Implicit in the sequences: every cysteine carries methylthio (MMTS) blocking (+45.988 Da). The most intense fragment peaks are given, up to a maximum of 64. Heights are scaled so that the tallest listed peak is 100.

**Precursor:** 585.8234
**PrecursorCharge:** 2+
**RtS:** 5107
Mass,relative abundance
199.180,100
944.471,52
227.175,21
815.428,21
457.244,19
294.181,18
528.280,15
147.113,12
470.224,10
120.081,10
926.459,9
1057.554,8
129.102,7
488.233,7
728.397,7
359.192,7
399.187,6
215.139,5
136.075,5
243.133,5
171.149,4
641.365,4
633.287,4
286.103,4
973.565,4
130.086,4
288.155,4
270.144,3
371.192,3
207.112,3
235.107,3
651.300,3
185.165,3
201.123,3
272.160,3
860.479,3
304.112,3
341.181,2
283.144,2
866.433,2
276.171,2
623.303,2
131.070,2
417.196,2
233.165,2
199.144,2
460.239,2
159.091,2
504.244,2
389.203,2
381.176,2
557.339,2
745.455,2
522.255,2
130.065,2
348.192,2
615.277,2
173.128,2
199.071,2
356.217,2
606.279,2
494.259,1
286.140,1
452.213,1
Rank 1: LIESSIAYFK
How sure: 50%
Other possibilities: LIESSLAYFK, 50%
I/L variants: identical fragment masses.
Measured neutral mass: 1169.632 Da
Ion assignments (best match): imm F (120.08), y1-18 (129.10), y1-17 (130.09), imm Y (136.08), y1 (147.11), int(SI-28) (173.13), a2 (199.18), int(SI) (201.12), int(AY-28) (207.11), int(IE-28) (215.14), b2 (227.18), int(AY) (235.11), int(IE) (243.13), int(SSI-18) (270.14), int(SIA) (272.16), y2-18 (276.17), int(ESS-18) (286.10), int(SSI) (288.16), y2 (294.18), int(ESS) (304.11), int(IAY) (348.19), b3 (356.22), int(SSIA) (359.19), int(IESS) (417.20), y3 (457.24), y4 (528.28), y5 (641.37), y6 (728.40), y7 (815.43), y8-18 (926.46), y8 (944.47), y9 (1057.55)

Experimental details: The specimen is from Marchantia polymorpha. Protease: trypsin. Fragmentation was carried out by HCD, with Orbitrap Exploris 480 as the instrument.